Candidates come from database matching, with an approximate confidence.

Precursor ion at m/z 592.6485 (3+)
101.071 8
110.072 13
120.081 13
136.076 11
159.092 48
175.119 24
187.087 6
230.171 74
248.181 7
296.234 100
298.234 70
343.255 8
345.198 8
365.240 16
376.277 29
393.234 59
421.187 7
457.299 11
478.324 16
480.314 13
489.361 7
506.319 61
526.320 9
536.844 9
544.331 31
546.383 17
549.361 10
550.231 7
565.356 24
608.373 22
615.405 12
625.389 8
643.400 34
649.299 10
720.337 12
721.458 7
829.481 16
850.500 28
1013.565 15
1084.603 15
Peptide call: (tmt)-AGVSVWVQAVEMDR
Assignment confidence: confident, 99%
Competing matches: n/a
Error: -0.1 ppm; Share of listed intensity explained: 35%; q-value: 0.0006; Protein match: START domain-containing protein 10 (STARD10, Q9Y365); Precursor neutral mass: 1774.924 Da; Stretches of unproven order: A1-V3, V7-Q8, M12-D13
Fragment matches:
101.071 8 imm(Q)
110.072 13 ?
120.081 13 ?
136.076 11 ?
159.092 48 imm(W)
175.119 24 y1
187.087 6 ?
230.171 74 whole tag
248.181 7 ?
296.234 100 ?
298.234 70 ?
343.255 8 ?
345.198 8 ?
365.240 16 ?
376.277 29 ?
393.234 59 ?
421.187 7 y3
457.299 11 b3
478.324 16 ?
480.314 13 ?
489.361 7 ?
506.319 61 ?
526.320 9 b4-H2O
536.844 9 ?
544.331 31 b4
546.383 17 ?
549.361 10 ?
550.231 7 y4
565.356 24 ?
608.373 22 ?
615.405 12 a5
625.389 8 b5-H2O
643.400 34 b5
649.299 10 y5
720.337 12 y6
721.458 7 ?
829.481 16 b6
850.500 28 ?
1013.565 15 ?
1084.603 15 ?

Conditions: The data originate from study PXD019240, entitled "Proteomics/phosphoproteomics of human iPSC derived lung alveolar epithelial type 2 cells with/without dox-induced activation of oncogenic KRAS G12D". organism=Homo sapiens. Sample details: strain: iPSC line with NKX2-1 GFP and SFTPC tdTomato reporters; material: iPSC-derived alveolar epithelial type 2 cells; genotype: doxycycline-inducible KRAS G12D in AAVS1; extract: whole proteome; tmt mix: doxycycline vs vehicle. Enzymatic digestion was performed using trypsin. The mass spectrometer was Q Exactive HF-X. The software merged each recognised isotope cluster into one peak at charge 1.